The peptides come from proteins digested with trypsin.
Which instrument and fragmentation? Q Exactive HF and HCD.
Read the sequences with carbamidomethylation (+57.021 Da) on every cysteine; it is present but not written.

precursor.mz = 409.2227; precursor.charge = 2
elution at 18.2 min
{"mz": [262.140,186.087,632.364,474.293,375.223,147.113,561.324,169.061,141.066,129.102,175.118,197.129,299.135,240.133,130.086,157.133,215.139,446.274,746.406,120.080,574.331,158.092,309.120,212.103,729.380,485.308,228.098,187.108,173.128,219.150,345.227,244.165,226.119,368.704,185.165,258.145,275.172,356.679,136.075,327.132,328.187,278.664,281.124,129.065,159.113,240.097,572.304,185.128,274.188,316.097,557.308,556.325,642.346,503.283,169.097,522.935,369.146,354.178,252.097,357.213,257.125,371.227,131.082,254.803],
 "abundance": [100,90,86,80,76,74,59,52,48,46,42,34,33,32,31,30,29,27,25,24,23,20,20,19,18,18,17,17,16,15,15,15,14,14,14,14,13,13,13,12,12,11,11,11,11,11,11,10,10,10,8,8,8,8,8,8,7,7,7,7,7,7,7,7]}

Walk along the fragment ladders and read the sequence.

For precursor m/z 409.2227 and charge 2+: neutral mass 816.431 Da.

y series (read from the C-terminus; start 19.018, water plus a proton):
y1 147.113: +128.095 = K
y2 262.140: +115.027 = D
y3 375.223: +113.083 = L/I
y4 474.293: +99.070 = V
y5 561.324: +87.031 = S
y6 632.364: +71.040 = A
y7 746.406: +114.042 = N
Going from the last y ion to the whole peptide (MH+): 71.03 = A

b ladder as read from the N-terminus, with a proton (1.007) as the base:
b2 186.087: +185.080 = possibly A + N, or G + Q (order not shown)
b3 257.125: +71.038 = A

Answer: the peptide is ANASVLDK, with calculated mass 816.434 Da. These steps cannot tell L from I.

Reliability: 0.99
Fragment matches:
y1-H2O	129.10
y1-NH3	130.09
y1	147.11
a2	158.09
SV-CO internal	159.11
b2-NH3	169.06
SV-H2O internal	169.10
b2	186.09
SV internal	187.11
b3-NH3	240.10
ASV-H2O internal	240.13
b3	257.13
ASV internal	258.15
y2	262.14
b4-NH3	327.13
VLD internal	328.19
y3-H2O	357.21
ASVL internal	371.23
y3	375.22
y4	474.29
y5	561.32
y6	632.36
y7-NH3	729.38
y7	746.41